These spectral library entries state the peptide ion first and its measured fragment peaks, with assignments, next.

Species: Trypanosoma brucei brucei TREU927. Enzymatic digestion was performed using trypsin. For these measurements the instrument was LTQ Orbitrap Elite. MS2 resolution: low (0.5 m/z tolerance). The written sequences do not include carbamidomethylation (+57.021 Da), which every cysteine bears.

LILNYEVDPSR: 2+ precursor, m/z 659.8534
mass=199.1;height=16 a2,
mass=227.2;height=20 b2,
mass=309.2;height=23,
mass=352.2;height=16,
mass=359.2;height=53 y3,
mass=409.3;height=21,
mass=426.3;height=36,
mass=474.3;height=51 y4,
mass=513.3;height=37,
mass=530.5;height=31,
mass=546.8;height=37 y9++,
mass=556.2;height=17,
mass=566.5;height=18,
mass=573.4;height=40 y5,
mass=588.5;height=16,
mass=600.4;height=27 b5-NH3,
mass=620.9;height=18,
mass=625.4;height=23,
mass=638.4;height=53,
mass=639.3;height=19,
mass=641.5;height=25,
mass=642.5;height=50,
mass=643.4;height=38,
mass=651.2;height=46 precursor-H2O++,
mass=702.4;height=51 y6,
mass=703.5;height=15 y6 iso1,
mass=774.0;height=17,
mass=774.6;height=16,
mass=794.7;height=46,
mass=795.6;height=20,
mass=811.8;height=100,
mass=830.6;height=16,
mass=845.3;height=18,
mass=865.5;height=44 y7,
mass=886.8;height=31,
mass=887.6;height=27,
mass=960.5;height=22 b8,
mass=979.5;height=44 y8,
mass=1092.6;height=43 y9,
mass=1093.7;height=17 y9 iso1
Confidence: 99%